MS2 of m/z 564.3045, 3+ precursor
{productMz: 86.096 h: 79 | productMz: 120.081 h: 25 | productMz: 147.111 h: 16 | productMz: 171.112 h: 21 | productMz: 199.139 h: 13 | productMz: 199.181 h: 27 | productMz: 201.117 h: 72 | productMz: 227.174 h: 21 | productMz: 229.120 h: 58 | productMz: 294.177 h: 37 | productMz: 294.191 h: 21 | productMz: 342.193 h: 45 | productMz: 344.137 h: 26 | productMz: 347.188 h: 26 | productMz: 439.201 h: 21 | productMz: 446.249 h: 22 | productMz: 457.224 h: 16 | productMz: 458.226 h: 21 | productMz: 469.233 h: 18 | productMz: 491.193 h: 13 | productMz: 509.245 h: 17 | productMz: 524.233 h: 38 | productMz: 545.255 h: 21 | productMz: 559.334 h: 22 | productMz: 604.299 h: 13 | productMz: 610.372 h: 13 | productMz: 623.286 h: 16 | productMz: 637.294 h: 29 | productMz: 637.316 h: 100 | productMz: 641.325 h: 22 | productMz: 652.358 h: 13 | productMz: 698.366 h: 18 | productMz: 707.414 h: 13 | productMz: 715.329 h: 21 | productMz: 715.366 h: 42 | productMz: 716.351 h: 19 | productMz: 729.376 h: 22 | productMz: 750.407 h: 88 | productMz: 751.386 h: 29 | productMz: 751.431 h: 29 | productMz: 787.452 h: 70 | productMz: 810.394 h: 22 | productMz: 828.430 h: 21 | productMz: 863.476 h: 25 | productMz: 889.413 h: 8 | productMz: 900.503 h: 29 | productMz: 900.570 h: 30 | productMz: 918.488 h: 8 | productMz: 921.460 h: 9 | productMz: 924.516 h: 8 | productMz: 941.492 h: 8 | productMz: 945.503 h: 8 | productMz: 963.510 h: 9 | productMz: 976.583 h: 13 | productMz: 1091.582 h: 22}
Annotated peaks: 86.096 = imm. L/I, 120.081 = imm. F, 147.111 = y1, 171.112 = b2, 294.177 = y2, 457.224 = int. LLDD, 469.233 = b6-H2O, 524.233 = y4, 637.316 = y5, 715.366 = b8, 750.407 = y6, 828.430 = b9, 863.476 = y7, 976.583 = y8, 1091.582 = y9
Sequence: VAASTGIDLLLLDDFK, 0.99
Modifications: none
Formula: C77H127N17O25
Mass error: -16.1 ppm
Matched intensity: 38%
Backbone bonds with an ion: 9 of 15
Source protein: Calcium uniporter protein, mitochondrial (MCU, Q8NE86)

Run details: The sample originates from Homo sapiens. The proteins underwent trypsin digestion. For these measurements the instrument was TripleTOF 5600.